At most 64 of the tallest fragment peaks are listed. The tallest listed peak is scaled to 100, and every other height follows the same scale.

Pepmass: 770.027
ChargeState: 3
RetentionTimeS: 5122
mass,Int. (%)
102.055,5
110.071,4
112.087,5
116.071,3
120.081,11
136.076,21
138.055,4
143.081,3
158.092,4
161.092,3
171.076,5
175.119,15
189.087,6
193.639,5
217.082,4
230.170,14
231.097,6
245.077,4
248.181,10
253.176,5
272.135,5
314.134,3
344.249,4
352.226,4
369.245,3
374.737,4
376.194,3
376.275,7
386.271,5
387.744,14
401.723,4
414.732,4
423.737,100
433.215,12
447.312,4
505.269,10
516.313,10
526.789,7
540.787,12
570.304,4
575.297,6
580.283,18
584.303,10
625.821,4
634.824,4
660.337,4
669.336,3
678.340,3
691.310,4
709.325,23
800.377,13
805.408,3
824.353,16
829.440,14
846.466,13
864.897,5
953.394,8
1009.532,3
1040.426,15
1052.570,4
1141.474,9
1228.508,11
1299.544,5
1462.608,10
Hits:
- [TMT6plex]-RFPTDYASTSEDEFGSNR	firm
Modified residues: a TMT 6/10/11-plex tag on the N-terminus | Calculated monoisotopic mass: 2307.0607 Da | Explained intensity: 82% | Bond coverage: 13 of 17 | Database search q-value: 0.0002 | Observed mass: 2307.059 Da
Ions assigned:
175.119 y1
376.194 y3
433.215 y4
580.283 y5
709.325 y6
824.353 y7
953.394 y8
1040.426 y9
1141.474 y10
1228.508 y11
1299.544 y12
1462.608 y13
386.271 b1
193.639 b1++
846.466 b5
423.737 b5++
1009.532 b6
505.269 b6++
540.787 b7++
584.303 b8++
634.824 b9++
678.340 b10++
800.377 b12++
864.897 b13++
158.092 y1-NH3
272.135 y2-NH3
691.310 y6-H2O
516.313 b2-NH3
829.440 b5-NH3
414.732 b5-H2O++
575.297 b8-H2O++
625.821 b9-H2O++
669.336 b10-H2O++
161.092 int. ST-CO
171.076 int. ST-H2O
189.087 int. ST
217.082 int. TD
245.077 int. ED
314.134 int. PTD
102.055 Imm-E
112.087 Imm-R-NH3
120.081 Imm-F
136.076 Imm-Y
230.170 tag ion

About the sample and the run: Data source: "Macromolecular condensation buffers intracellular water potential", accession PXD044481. This one is from Mus musculus. The sample: material: primary lung fibroblasts; tmt channels: control, hypoosmotic, hyperosmotic, low temperature, high temperature (duplicates) mixed in one run. Proteolysis: trypsin. Which instrument and fragmentation? Q Exactive and HCD.